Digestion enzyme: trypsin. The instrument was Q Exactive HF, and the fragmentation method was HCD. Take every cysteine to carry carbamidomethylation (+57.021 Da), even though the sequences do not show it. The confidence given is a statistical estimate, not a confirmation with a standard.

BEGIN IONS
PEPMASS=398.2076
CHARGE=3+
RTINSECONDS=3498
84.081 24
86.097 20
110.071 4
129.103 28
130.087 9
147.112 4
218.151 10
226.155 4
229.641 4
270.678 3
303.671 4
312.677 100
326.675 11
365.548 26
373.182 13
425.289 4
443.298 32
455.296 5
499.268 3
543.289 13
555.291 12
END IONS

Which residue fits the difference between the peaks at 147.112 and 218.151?
The peaks are 71.039 apart, matching alanine (A) with residue mass 71.037.

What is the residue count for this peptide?
It has 10 residues.

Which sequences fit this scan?
SRELS(+79.97)PPKAK, probability 0.98

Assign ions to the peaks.
K-NH3 immonium = 84.08; L/I immonium = 86.10; y1-H2O = 129.10; y1-NH3 = 130.09; y1 = 147.11; y2 = 218.15; int(PK) = 226.16; y5 2+ = 270.68; b6-H3PO4 2+ = 326.68; precursor-H3PO4 3+ = 365.55; b3 = 373.18; y4-H2O = 425.29; y4 = 443.30; b5-H3PO4 = 555.29

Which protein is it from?
Major sperm protein (osm-10, Q22622), residues 103 to 112.

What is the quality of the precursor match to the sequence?
Compared with the calculated m/z (398.2077), the error amounts to -0.3 ppm.

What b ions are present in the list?
b3.

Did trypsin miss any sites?
Missed after R2 and K8; count 2.